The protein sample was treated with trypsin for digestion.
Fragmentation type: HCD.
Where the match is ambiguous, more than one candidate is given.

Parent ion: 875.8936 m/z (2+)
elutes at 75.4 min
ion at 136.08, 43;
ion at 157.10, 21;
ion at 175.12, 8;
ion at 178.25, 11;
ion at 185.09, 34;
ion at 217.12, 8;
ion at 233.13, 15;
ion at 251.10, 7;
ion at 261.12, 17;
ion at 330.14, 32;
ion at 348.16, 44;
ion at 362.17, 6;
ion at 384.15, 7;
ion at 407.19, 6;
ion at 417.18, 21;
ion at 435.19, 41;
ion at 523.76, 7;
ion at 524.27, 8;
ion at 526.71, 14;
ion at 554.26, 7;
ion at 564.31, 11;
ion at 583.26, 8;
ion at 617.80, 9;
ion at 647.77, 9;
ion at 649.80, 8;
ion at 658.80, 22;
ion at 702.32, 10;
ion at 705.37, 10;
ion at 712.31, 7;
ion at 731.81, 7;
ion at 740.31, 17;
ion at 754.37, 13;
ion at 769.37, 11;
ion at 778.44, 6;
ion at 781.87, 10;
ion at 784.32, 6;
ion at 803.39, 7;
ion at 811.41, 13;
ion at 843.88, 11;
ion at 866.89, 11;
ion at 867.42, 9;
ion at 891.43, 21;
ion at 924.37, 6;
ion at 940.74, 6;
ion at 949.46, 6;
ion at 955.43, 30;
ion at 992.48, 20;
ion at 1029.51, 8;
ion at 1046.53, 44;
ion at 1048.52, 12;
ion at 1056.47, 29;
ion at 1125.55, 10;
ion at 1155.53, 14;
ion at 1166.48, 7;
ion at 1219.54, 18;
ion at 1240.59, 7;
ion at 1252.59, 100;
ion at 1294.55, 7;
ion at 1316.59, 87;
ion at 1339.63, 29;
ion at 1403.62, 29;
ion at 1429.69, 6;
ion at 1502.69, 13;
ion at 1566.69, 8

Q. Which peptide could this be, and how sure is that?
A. SPYSPYTGEGM(+15.99)LYNR, confident

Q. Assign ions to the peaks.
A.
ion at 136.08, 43 [imm. Y];
ion at 157.10, 21 [a2];
ion at 175.12, 8 [y1];
ion at 178.25, 11 [?];
ion at 185.09, 34 [b2];
ion at 217.12, 8 [?];
ion at 233.13, 15 [internal PY-28];
ion at 251.10, 7 [internal YS];
ion at 261.12, 17 [internal PY];
ion at 330.14, 32 [b3-18];
ion at 348.16, 44 [b3];
ion at 362.17, 6 [internal PYT];
ion at 384.15, 7 [?];
ion at 407.19, 6 [a4];
ion at 417.18, 21 [b4-18];
ion at 435.19, 41 [b4];
ion at 523.76, 7 [?];
ion at 524.27, 8 [?];
ion at 526.71, 14 [?];
ion at 554.26, 7 [?];
ion at 564.31, 11 [?];
ion at 583.26, 8 [?];
ion at 617.80, 9 [?];
ion at 647.77, 9 [?];
ion at 649.80, 8 [y11-18(2+)];
ion at 658.80, 22 [y11(2+)];
ion at 702.32, 10 [y12(2+)];
ion at 705.37, 10 [y6-64];
ion at 712.31, 7 [?];
ion at 731.81, 7 [?];
ion at 740.31, 17 [?];
ion at 754.37, 13 [?];
ion at 769.37, 11 [y6];
ion at 778.44, 6 [?];
ion at 781.87, 10 [?];
ion at 784.32, 6 [?];
ion at 803.39, 7 [?];
ion at 811.41, 13 [?];
ion at 843.88, 11 [p-64(2+)];
ion at 866.89, 11 [p-18(2+)];
ion at 867.42, 9 [?];
ion at 891.43, 21 [y8-64];
ion at 924.37, 6 [?];
ion at 940.74, 6 [?];
ion at 949.46, 6 [?];
ion at 955.43, 30 [y8];
ion at 992.48, 20 [y9-64];
ion at 1029.51, 8 [?];
ion at 1046.53, 44 [?];
ion at 1048.52, 12 [?];
ion at 1056.47, 29 [y9];
ion at 1125.55, 10 [?];
ion at 1155.53, 14 [?];
ion at 1166.48, 7 [?];
ion at 1219.54, 18 [y10];
ion at 1240.59, 7 [?];
ion at 1252.59, 100 [y11-64];
ion at 1294.55, 7 [?];
ion at 1316.59, 87 [y11];
ion at 1339.63, 29 [y12-64];
ion at 1403.62, 29 [y12];
ion at 1429.69, 6 [?];
ion at 1502.69, 13 [y13-64];
ion at 1566.69, 8 [y13]

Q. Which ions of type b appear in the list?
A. b2, b3 and b4.

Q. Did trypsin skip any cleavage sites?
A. None.

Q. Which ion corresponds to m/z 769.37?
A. What appears at m/z 769.37 is y6, namely the last 6 residues (GMLYNR), charge 1+.

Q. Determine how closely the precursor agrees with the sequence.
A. Calculation gives m/z 875.8907, hence an error of +3.3 ppm.